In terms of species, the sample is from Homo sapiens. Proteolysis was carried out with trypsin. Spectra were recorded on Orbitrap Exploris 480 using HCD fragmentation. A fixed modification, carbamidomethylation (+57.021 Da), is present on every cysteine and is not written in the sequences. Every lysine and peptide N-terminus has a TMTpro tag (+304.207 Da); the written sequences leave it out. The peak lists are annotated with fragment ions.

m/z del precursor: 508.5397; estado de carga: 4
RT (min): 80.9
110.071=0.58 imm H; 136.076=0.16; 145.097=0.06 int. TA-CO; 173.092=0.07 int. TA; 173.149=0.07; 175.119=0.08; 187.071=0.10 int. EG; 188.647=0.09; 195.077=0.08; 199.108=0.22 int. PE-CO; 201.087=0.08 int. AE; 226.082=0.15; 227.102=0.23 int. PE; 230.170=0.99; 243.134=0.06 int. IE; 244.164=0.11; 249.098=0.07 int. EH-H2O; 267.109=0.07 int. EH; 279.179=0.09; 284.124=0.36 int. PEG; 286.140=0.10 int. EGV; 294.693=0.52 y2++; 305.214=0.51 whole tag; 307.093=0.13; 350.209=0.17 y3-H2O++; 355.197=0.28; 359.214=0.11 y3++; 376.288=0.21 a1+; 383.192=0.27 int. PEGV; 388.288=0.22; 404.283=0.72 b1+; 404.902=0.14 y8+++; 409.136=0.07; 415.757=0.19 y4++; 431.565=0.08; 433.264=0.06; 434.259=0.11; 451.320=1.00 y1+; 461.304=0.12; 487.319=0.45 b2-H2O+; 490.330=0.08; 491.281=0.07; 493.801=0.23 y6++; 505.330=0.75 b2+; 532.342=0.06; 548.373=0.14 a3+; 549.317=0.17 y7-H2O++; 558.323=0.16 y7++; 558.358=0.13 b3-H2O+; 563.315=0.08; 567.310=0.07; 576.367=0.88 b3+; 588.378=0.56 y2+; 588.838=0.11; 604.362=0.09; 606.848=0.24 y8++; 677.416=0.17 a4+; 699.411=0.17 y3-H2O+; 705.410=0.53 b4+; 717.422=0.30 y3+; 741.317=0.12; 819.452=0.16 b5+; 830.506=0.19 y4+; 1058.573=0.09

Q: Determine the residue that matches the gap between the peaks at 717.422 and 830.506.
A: Difference 113.084, in line with leucine or isoleucine (L/I) (residue mass 113.084).

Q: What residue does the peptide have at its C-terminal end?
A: Lysine, written K.

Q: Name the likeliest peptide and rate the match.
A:
#1 VTAENPEGVIEHK	0.99

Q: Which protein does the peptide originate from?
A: Titin (TTN, Q8WZ42), residues 1912 to 1924.

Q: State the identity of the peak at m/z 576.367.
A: At m/z 576.367 the ion is b3+, which denotes the first 3 residues (VTA), charge 1+.

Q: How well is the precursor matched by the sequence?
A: The calculated m/z is 508.5396, so the error is +0.2 ppm.